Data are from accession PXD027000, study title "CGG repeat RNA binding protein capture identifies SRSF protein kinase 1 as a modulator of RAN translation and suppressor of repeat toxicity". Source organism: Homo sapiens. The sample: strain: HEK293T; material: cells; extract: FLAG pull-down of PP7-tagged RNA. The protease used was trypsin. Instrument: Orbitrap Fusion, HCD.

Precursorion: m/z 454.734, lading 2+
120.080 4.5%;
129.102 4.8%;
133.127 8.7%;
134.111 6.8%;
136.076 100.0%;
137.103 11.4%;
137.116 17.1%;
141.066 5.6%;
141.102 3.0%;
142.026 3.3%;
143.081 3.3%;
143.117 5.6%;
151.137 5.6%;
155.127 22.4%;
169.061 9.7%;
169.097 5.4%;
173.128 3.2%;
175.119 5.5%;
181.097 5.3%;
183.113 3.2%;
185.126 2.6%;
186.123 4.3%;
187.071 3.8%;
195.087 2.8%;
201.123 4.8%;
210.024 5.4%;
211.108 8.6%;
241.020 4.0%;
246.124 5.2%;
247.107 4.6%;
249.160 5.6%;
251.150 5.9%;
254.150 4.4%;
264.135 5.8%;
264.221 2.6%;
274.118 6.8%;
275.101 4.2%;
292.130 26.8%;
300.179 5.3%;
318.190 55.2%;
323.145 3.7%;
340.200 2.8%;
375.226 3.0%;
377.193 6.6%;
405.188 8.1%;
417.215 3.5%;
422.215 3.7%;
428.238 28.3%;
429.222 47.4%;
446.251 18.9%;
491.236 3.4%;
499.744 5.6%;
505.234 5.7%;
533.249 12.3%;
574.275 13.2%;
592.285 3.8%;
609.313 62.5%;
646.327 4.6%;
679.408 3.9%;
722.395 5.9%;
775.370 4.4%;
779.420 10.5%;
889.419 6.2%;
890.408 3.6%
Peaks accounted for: 155.127 y1 | 318.190 y2 | 446.251 y3 | 609.313 y4 | 722.395 y5 | 779.420 y6 | 187.071 b2 | 137.116 y1-H2O | 300.179 y2-H2O | 428.238 y3-H2O | 429.222 y3-NH3 | 592.285 y4-NH3 | 169.061 b2-H2O | 264.135 int. YQ-CO | 292.130 int. YQ | 136.076 Y immonium
Possible identities:
  EGLYQYK[Label:13C(6)15N(2)] (very strong, 99%)
PTMs: a heavy SILAC label on K7
Molecular formula: C36[13C]6H61N7[15N]2O13
Calculated mass: 907.4531 Da
Intensity explained: 63%
Protein match: Eukaryotic translation initiation factor 3 subunit A (EIF3A, Q14152)
Organism: Homo sapiens
Precursor neutral mass: 907.453 Da
Order not shown by the fragments: none